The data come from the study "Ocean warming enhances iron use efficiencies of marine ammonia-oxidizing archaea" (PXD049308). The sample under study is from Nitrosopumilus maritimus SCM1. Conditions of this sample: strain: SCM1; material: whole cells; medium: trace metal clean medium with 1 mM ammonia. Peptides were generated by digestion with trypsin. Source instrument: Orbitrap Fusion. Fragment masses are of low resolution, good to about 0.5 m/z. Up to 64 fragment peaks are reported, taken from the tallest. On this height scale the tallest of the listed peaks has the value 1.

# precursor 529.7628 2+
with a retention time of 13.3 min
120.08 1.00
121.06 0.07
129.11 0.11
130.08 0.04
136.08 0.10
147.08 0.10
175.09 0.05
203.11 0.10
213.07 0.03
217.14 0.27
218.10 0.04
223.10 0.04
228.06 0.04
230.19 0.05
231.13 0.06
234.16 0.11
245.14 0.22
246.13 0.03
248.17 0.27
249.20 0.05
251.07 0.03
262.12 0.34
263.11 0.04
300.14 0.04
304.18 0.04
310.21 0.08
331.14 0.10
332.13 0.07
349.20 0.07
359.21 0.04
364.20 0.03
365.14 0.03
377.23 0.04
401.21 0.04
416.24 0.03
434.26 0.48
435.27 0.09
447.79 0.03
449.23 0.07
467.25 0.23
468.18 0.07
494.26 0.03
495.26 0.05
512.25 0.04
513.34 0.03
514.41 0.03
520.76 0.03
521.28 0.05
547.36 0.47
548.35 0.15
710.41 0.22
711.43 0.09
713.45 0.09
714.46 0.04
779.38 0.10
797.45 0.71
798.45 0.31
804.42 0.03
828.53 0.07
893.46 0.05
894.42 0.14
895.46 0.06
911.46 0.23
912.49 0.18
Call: FNSYIGETK, confident, 99%
Elemental formula: C48H71N11O16 | Monoisotopic mass: 1057.5080 Da | Mass error: +2.9 ppm | Explained intensity: 63% | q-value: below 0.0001 | Organism: Nitrosopumilus maritimus | Neutral mass: 1057.511 Da | Residues the ladder does not order: none
Fragment matches:
- 797.45: y7
- 434.26: y4
- 547.36: y5
- 262.12: b2
- 798.45: y7 M+1
- 248.17: y2
- 911.46: y8
- 710.41: y6
- 245.14: b2-NH3
- 912.49: b8
- 548.35: y5 M+1
- 894.42: b8-H2O or y8-NH3
- 129.11: y1-H2O
- 234.16: a2
- 147.08: y1
- 136.08: Y immonium
- 331.14: b3-H2O
- 779.38: y7-H2O
- 711.43: y6 M+1
- 435.27: y4 M+1
- 349.20: b3
- 231.13: y2-NH3
- 495.26: b4-NH3
- 893.46: y8-H2O
- 230.19: y2-H2O
- 512.25: b4
- 377.23: y3
- 359.21: y3-H2O
- 416.24: y4-H2O
- 520.76: p-H2O 2+
- 494.26: b4-H2O